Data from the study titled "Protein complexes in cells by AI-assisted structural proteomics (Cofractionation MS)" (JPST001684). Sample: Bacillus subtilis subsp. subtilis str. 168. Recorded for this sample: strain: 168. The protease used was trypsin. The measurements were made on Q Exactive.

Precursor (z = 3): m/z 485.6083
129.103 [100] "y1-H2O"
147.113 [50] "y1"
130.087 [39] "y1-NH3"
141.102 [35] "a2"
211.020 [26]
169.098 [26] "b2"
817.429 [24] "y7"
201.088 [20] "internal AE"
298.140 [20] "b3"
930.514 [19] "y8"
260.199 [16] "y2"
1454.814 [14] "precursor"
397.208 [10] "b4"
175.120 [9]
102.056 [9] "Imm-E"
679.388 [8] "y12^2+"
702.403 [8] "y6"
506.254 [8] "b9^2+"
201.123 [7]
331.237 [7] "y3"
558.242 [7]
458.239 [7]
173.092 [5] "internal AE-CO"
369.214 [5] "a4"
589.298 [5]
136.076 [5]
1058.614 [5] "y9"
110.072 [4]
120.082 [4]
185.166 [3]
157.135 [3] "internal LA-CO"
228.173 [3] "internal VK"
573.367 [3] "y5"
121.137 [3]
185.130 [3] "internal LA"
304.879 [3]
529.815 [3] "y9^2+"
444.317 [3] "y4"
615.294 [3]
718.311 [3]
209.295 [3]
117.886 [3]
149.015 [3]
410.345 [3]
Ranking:
  PAEVKIDEELALK | firm
Mods: none
Chemical formula: C65H111N15O22
Error: +0.2 ppm
Matched intensity: 82%
Cleavages seen: 12 of 12
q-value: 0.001
Source protein: Small ribosomal subunit protein bS16 (rpsP, P21474)
Neutral mass: 1453.803 Da
Order taken from the database: none